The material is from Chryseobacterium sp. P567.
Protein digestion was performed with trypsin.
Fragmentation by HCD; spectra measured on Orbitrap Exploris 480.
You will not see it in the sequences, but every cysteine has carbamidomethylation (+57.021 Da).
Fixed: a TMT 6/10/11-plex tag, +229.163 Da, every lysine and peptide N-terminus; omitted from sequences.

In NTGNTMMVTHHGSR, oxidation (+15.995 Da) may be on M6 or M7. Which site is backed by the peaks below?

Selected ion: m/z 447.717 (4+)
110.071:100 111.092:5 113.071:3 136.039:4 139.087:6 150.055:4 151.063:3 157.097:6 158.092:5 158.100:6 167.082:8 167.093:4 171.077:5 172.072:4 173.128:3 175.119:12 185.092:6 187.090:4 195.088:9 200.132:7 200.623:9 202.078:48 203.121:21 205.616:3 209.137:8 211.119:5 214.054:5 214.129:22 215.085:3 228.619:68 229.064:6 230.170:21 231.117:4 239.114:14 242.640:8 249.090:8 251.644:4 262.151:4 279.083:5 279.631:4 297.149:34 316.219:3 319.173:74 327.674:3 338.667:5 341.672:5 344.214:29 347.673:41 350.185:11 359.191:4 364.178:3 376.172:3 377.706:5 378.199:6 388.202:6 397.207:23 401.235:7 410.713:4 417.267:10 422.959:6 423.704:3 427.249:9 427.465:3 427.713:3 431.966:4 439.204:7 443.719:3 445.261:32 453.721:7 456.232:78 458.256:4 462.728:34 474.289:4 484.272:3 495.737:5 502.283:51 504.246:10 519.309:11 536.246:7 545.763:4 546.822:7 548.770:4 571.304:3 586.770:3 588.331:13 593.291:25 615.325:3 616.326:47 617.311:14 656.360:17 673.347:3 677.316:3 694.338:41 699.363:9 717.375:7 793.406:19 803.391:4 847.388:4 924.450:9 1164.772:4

M6 is the site: NTGNTM(+15.99)MVTHHGSR. On the basis of y8++ at 462.728 and y8 at 924.450, the site that fits is M6, not M7.

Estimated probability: 0.99
Assignments: 175.119 -> y1 +R | 262.151 -> y2 +S | 319.173 -> y3 +G | 456.232 -> y4 +H | 228.619 -> y4++ | 593.291 -> y5 +H | 297.149 -> y5++ | 694.338 -> y6 +T | 347.673 -> y6++ | 793.406 -> y7 +V | 397.207 -> y7++ | 924.450 -> y8 +M | 462.728 -> y8++ | 536.246 -> y9++ +M(+15.99) | 586.770 -> y10++ +T | 344.214 -> b1 +N | 445.261 -> b2 +T | 502.283 -> b3 +G | 616.326 -> b4 +N | 717.375 -> b5 +T | 158.092 -> y1-NH3 | 439.204 -> y4-NH3 | 677.316 -> y6-NH3 | 338.667 -> y6-H2O++ | 388.202 -> y7-H2O++ | 453.721 -> y8-H2O++ | 504.246 -> y9-CH4SO++ | 427.249 -> b2-H2O | 484.272 -> b3-H2O | 699.363 -> b5-H2O | 847.388 -> b6-NH3 | 316.219 -> a1 | 417.267 -> a2 | 474.289 -> a3 | 588.331 -> a4 | 167.093 -> internal HG-CO | 172.072 -> internal GN | 195.088 -> internal HG | 203.121 -> internal MV-CO | 211.119 -> internal TH-CO | 231.117 -> internal MV | 239.114 -> internal TH | 249.090 -> internal TM(+15.99) | 279.083 -> internal M(+15.99)M | 376.172 -> internal THH | 110.071 -> Imm-H | 230.170 -> whole tag